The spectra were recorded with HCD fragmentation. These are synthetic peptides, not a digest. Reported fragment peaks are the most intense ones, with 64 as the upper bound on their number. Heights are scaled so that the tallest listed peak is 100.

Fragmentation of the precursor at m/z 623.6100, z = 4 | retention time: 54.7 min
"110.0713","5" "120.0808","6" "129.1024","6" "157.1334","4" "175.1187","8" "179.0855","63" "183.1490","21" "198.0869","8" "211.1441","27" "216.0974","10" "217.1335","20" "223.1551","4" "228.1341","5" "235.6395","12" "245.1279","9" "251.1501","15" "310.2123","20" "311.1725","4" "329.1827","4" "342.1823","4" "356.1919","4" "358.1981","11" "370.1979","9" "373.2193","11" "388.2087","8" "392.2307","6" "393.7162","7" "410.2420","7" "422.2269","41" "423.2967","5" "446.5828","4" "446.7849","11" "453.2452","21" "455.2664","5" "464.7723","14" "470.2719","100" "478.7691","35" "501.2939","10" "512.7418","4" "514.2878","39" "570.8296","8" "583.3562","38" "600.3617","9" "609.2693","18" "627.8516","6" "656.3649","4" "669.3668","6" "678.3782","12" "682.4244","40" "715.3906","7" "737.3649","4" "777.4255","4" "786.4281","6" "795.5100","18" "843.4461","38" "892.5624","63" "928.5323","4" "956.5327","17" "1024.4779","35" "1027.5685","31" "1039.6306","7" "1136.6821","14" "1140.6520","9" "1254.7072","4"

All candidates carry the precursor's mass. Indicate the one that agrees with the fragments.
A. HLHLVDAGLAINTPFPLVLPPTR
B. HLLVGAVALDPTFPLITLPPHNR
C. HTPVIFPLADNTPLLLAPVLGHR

Answer: A

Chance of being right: 0.99
Peak assignments:
- 175.1187: y1
- 373.2193: y3
- 470.2719: y4
- 235.6395: y4++
- 583.3562: y5
- 682.4244: y6
- 795.5100: y7
- 892.5624: y8
- 446.7849: y8++
- 1039.6306: y9
- 1136.6821: y10
- 251.1501: b2
- 388.2087: b3
- 501.2939: b4
- 600.3617: b5
- 715.3906: b6
- 358.1981: b6++
- 786.4281: b7
- 393.7162: b7++
- 843.4461: b8
- 422.2269: b8++
- 956.5327: b9
- 478.7691: b9++
- 1027.5685: b10
- 514.2878: b10++
- 1140.6520: b11
- 570.8296: b11++
- 627.8516: b12++
- 678.3782: b13++
- 356.1919: y3-NH3
- 453.2452: y4-NH3
- 370.1979: b3-H2O
- 669.3668: b13-H2O++
- 223.1551: a2
- 928.5323: a9
- 183.1490: PL-CO internal
- 198.0869: NT-H2O internal
- 211.1441: PL internal
- 216.0974: NT internal
- 217.1335: PF-CO internal
- 228.1341: IN internal
- 245.1279: PF internal
- 310.2123: PLV internal
- 311.1725: INT-H2O internal
- 329.1827: INT internal
- 342.1823: PFP internal
- 423.2967: PLVL internal
- 455.2664: PFPL internal
- 110.0713: immonium H
- 120.0808: immonium F